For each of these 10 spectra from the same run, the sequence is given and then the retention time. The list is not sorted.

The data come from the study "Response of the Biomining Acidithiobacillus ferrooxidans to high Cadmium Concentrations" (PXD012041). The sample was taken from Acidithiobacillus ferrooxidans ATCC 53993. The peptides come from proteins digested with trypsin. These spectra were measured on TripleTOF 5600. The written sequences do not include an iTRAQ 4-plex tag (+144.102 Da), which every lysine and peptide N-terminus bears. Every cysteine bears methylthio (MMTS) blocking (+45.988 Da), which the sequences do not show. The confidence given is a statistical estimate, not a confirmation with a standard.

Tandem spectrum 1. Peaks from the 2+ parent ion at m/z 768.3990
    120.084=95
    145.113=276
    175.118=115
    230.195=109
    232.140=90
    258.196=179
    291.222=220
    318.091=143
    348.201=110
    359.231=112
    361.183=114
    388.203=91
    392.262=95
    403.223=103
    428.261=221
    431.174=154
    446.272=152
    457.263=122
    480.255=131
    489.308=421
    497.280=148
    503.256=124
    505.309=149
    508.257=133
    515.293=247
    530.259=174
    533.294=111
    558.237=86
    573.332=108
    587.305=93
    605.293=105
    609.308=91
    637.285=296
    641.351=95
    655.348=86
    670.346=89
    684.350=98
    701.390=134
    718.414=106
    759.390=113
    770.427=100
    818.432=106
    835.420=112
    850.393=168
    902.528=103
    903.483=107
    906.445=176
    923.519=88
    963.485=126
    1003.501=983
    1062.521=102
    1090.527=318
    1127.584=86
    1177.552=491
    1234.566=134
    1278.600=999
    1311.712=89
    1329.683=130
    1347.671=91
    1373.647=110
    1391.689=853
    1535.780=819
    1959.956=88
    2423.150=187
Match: LTSSPACIVLGER - 0.99
Ions assigned: 1278.600 = y12 | 1003.501 = y9 | 1177.552 = y11 | 1090.527 = y10 | 515.293 = b4-H2O | 428.261 = b3-H2O | 258.196 = b1 | 906.445 = y8 | 850.393 = b7 | 431.174 = internal PACI | 446.272 = b3 | 318.091 = internal PAC | 701.390 = b6 | 963.485 = b8 | 175.118 = y1 | 361.183 = y3 | 759.390 = p-H2O^2 | 835.420 = y7 | 230.195 = a1 | 573.332 = y5
Retention time: 117.2 min

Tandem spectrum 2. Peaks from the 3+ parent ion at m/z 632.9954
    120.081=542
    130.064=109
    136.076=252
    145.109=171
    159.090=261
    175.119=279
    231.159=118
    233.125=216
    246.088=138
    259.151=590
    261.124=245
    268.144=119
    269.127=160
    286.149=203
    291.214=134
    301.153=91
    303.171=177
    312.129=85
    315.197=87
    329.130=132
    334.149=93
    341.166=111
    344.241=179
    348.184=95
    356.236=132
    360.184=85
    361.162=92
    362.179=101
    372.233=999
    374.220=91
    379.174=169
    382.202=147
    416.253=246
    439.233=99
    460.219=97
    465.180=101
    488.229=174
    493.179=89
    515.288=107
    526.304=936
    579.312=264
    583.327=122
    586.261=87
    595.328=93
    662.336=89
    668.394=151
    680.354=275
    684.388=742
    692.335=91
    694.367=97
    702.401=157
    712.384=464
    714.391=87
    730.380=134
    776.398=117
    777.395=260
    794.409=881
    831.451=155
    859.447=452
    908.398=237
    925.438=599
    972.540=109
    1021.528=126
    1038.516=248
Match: NLPGWFLMNTYLQR - 0.99
Ions assigned: 372.233 = b2 | 526.304 = b4 | 794.409 = y6 | 684.388 = a5 | 925.438 = y7 | 259.151 = b1 | 120.081 = Imm-F | 712.384 = b5 | 859.447 = b6 | 175.119 = y1 | 680.354 = y5 | 579.312 = y4 | 159.090 = Imm-W | 777.395 = y6-NH3 | 136.076 = Imm-Y | 1038.516 = y8 | 416.253 = y3 | 286.149 = y2-NH3 | 344.241 = a2 | 303.171 = y2 | 145.109 = intact tag | 831.451 = a6 | 246.088 = internal MN | 1021.528 = y8-NH3 | 231.159 = a1 | 776.398 = y6-H2O | 972.540 = b7 | 460.219 = internal LMNT | 694.367 = b5-H2O
Retention time: 159.0 min

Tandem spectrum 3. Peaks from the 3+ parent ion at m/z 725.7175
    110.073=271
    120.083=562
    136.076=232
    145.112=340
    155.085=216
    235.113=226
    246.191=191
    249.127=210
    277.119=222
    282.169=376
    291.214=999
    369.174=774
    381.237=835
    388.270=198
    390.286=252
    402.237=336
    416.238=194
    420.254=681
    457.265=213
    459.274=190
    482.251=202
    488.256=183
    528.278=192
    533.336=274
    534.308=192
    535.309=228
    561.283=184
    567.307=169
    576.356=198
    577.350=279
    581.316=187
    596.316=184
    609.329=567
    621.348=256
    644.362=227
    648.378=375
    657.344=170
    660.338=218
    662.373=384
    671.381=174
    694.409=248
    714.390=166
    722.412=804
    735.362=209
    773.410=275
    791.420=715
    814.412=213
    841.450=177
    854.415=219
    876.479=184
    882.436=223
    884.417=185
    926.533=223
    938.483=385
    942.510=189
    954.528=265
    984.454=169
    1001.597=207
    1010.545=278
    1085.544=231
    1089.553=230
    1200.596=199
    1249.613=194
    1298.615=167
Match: HVPMLPGVDFFEELEK - 0.99
Ions assigned: 291.214 = y1 | 381.237 = b2 | 722.412 = b5 | 369.174 = internal PGVD | 791.420 = y5 | 420.254 = y2 | 609.329 = b4 | 120.083 = Imm-F | 938.483 = y6 | 662.373 = y4 | 282.169 = b1 | 402.237 = y2-H2O | 773.410 = y5-H2O | 533.336 = y3 | 110.073 = Imm-H | 694.409 = a5 | 1085.544 = y7 | 644.362 = y4-H2O | 1200.596 = y8 | 876.479 = b7
Retention time: 157.3 min

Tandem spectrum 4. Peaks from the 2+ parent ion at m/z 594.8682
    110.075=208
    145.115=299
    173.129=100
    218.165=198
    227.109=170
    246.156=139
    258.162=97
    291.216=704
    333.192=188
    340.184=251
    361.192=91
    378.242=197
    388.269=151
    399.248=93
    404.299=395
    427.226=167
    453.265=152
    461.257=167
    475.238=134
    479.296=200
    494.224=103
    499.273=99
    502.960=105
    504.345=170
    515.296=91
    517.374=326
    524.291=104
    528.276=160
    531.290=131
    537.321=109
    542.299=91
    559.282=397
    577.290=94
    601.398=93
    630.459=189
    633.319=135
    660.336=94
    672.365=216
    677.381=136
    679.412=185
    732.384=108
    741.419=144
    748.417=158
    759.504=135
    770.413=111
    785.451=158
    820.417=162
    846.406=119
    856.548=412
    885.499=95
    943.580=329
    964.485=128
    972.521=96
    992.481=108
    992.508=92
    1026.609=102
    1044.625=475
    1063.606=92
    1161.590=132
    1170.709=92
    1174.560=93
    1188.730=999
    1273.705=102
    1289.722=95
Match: TSPELLIK - 0.99
Ions assigned: 291.216 = y1 | 856.548 = y6 | 559.282 = b4 | 404.299 = y2 | 943.580 = y7 | 517.374 = y3 | 340.184 = internal PEL | 672.365 = b5 | 218.165 = a1 | 630.459 = y4 | 333.192 = b2 | 785.451 = b6 | 246.156 = b1 | 759.504 = y5 | 531.290 = a4
Retention time: 72.2 min

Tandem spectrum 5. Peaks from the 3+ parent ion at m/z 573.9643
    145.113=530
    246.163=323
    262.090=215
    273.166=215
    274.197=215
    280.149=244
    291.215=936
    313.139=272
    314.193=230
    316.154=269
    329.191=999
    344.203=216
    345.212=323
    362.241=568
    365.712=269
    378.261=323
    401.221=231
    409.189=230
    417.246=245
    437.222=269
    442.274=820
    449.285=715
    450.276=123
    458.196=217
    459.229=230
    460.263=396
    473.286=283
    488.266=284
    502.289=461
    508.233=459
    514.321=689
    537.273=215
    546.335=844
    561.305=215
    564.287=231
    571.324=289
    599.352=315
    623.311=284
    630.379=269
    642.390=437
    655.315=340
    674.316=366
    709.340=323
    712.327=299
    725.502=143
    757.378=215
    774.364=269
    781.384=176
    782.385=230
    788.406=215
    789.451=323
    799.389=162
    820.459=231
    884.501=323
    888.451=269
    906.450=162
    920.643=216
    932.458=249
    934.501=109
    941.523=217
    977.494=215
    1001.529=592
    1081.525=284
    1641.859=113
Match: AQGLMDQGQTPSAK - 0.99
Ions assigned: 291.215 = y1 | 546.335 = y4 | 449.285 = y3 | 514.321 = b4 | 888.451 = b7 | 401.221 = b3 | 344.203 = b2
Retention time: 47.7 min

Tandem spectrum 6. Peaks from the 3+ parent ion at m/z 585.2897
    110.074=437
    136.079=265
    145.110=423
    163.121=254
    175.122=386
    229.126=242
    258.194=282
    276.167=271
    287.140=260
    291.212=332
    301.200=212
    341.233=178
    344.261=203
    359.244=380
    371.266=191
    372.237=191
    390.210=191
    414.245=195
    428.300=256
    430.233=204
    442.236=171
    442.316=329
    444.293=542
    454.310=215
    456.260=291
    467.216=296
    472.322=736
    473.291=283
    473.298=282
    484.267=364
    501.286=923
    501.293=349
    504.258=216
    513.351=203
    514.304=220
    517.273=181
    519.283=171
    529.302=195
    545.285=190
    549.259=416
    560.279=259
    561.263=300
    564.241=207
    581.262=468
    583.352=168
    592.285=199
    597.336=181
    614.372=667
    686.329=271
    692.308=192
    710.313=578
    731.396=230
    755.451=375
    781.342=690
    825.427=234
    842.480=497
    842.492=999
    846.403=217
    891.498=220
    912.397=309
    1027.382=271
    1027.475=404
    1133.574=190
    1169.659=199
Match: RAELIDMAENYER - 0.99
Ions assigned: 781.342 = y6 | 614.372 = b4 | 710.313 = y5 | 842.480 = b6 | 581.262 = y4 | 145.110 = intact tag | 484.267 = b3-NH3 | 501.293 = b3 | 912.397 = y7 | 467.216 = y3 | 473.298 = a3 | 287.140 = y2-NH3 | 564.241 = y4-NH3 | 692.308 = y5-H2O | 597.336 = b4-NH3
Retention time: 80.7 min

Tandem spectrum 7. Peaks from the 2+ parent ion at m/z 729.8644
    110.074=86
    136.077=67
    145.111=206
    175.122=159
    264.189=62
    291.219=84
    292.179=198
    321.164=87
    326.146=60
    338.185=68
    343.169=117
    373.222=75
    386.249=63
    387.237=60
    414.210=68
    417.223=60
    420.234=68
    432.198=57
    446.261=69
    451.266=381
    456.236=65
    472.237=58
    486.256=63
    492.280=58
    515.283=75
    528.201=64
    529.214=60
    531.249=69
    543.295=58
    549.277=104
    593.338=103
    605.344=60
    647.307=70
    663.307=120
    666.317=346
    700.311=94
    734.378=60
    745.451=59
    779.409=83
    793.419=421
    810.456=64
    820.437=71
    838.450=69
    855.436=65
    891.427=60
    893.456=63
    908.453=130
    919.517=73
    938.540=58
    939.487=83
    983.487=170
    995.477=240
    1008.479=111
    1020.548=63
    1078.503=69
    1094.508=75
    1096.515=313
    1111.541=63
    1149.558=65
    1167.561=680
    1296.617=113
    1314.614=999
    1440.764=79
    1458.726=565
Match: FATSDLNDLYR - 0.99
Ions assigned: 1167.561 = y10 | 793.419 = y6 | 451.266 = y3 | 666.317 = b5 | 1096.515 = y9 | 995.477 = y8 | 145.111 = intact tag | 292.179 = b1 | 175.122 = y1 | 908.453 = y7 | 663.307 = y5-NH3 | 1008.479 = b8 | 549.277 = y4-NH3 | 779.409 = b6 | 446.261 = b3-H2O | 1078.503 = y9-H2O | 338.185 = y2 | 136.077 = Imm-Y | 1149.558 = y10-H2O | 893.456 = b7 | 891.427 = y7-NH3
Retention time: 90.6 min

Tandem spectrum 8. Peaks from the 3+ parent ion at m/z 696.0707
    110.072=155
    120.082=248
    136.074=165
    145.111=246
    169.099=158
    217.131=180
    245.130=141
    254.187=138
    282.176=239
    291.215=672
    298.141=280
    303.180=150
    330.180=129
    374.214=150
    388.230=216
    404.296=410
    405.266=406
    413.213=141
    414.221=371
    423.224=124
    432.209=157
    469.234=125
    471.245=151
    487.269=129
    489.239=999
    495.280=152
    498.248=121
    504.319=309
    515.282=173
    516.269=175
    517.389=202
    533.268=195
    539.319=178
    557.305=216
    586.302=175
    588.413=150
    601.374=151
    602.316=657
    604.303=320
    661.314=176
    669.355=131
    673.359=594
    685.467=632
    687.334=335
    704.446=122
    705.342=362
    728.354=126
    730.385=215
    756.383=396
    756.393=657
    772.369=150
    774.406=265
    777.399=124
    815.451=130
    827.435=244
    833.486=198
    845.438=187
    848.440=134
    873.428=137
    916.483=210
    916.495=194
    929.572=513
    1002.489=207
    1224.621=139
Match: SAADLATAAAAVPFPAILK - 0.99
Ions assigned: 489.239 = b4 | 291.215 = y1 | 756.393 = b7-H2O | 602.316 = b5 | 685.467 = y5 | 673.359 = b6 | 929.572 = y7 | 404.296 = y2 | 774.406 = b7 | 120.082 = Imm-F | 827.435 = b8-H2O | 916.483 = b9 | 517.389 = y3 | 845.438 = b8 | 303.180 = b2 | 374.214 = b3 | 588.413 = y4 | 413.213 = internal PFPA
Retention time: 153.5 min

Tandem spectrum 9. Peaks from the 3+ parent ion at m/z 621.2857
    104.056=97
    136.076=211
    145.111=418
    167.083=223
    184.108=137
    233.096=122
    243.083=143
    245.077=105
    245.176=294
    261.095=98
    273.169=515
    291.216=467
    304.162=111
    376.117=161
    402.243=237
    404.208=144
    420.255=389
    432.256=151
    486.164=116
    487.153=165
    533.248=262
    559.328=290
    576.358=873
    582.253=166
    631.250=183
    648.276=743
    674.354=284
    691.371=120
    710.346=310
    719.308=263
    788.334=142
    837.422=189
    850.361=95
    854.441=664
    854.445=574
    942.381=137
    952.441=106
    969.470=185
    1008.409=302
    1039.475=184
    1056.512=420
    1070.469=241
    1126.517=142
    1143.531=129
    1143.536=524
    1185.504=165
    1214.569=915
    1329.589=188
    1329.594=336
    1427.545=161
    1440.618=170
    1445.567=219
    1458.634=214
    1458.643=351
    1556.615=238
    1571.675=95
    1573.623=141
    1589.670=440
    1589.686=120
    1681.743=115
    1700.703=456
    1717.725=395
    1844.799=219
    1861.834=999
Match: QMEDASSDYDREK - 0.99
Ions assigned: 1861.834 = p | 1214.569 = y9 | 576.358 = y3 | 648.276 = b4 | 854.445 = y5 | 1143.536 = y8 | 273.169 = b1 | 291.216 = y1 | 1056.512 = y7 | 420.255 = y2 | 1458.643 = y11 | 1329.594 = y10 | 1008.409 = b8 | 245.176 = a1 | 559.328 = y3-NH3 | 674.354 = y4-NH3 | 719.308 = b5 | 533.248 = b3 | 402.243 = y2-H2O | 136.076 = Imm-Y | 837.422 = y5-NH3 | 969.470 = y6 | 1039.475 = y7-NH3 | 631.250 = b4-NH3 | 1440.618 = y11-H2O | 376.117 = internal MED | 404.208 = b2 | 1126.517 = y8-NH3 | 788.334 = b6-H2O | 1589.686 = y12 | 952.441 = y6-NH3 | 245.077 = internal ED | 1571.675 = y12-H2O
Retention time: 31.4 min

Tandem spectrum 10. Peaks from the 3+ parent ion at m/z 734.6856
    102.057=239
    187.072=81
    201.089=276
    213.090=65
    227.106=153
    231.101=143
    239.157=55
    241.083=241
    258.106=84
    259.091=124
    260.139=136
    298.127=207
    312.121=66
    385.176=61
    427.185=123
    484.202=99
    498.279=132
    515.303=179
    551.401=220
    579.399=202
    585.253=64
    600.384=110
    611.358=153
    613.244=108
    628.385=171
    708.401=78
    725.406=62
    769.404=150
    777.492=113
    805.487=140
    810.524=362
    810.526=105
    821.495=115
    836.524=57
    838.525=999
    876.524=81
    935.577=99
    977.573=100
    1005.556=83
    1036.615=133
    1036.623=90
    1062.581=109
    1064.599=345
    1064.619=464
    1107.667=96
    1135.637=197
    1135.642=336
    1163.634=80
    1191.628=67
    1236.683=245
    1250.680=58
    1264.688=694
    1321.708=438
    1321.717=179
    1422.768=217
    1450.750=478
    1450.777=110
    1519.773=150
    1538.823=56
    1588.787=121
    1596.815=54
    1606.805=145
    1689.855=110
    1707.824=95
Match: DVRLPLPEAEGESSTEEEA - 0.99
Ions assigned: 838.525 = b6 | 1264.688 = b10 | 1064.619 = b8 | 1135.642 = b9 | 201.089 = y2-H2O | 241.083 = internal EE-H2O | 1422.768 = a12 | 1321.717 = b11 | 515.303 = b3 | 628.385 = b4 | 611.358 = b4-NH3 | 1519.773 = b13-H2O | 769.404 = b13^2 | 1606.805 = b14-H2O | 260.139 = b1 | 498.279 = b3-NH3 | 259.091 = internal EE | 821.495 = b6-NH3 | 1450.777 = b12 | 613.244 = internal PEAEGE | 810.526 = a6 | 484.202 = internal PEAEG | 935.577 = b7 | 1107.667 = a9 | 1036.623 = a8 | 258.106 = internal AEG | 187.072 = internal EG
Retention time: 91.4 min